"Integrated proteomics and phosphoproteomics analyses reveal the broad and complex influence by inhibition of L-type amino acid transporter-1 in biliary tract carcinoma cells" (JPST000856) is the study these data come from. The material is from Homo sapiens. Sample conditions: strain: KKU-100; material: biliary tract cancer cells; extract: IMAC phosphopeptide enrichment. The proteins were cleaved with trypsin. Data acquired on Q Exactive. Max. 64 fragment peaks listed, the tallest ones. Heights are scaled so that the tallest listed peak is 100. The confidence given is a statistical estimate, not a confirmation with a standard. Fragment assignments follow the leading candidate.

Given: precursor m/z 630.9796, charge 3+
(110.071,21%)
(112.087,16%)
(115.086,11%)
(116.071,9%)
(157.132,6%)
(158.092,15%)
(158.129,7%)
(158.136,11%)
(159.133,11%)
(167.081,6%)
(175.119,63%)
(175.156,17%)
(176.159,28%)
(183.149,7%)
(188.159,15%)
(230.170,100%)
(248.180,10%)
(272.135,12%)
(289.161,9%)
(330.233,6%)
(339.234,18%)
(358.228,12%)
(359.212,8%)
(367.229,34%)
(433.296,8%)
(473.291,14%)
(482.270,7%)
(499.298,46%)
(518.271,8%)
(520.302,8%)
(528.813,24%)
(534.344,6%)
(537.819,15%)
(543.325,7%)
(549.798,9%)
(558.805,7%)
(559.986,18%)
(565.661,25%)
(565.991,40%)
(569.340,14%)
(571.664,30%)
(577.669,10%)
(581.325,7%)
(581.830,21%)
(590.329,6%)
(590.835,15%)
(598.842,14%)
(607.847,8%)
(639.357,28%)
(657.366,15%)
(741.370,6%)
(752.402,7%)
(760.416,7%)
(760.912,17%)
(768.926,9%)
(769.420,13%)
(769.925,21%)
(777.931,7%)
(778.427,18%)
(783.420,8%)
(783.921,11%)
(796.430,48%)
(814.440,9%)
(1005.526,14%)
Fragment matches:
112.087 imm. R-NH3
158.092 y1-NH3
175.119 y1
230.170 tag ion
272.135 y2-NH3
289.161 y2
359.212 b1
482.270 y4-NH3
499.298 y4
528.813 b5-H3PO4²⁺
639.357 y6-H3PO4
Call: (+229.16)-ERS(+79.97)K(+229.16)DAS(+79.97)PINR
How sure: confident, 99%
Next best: nothing close
Chemical formula: C67[13C]8H131N21[15N]2O29P2
Calculated monoisotopic mass: 1889.9167 Da
Error: +0.1 ppm
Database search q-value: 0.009
Protein's organism: Homo sapiens
Observed mass: 1889.917 Da
Order not fixed by the main ion series: R2-S7, P8-I9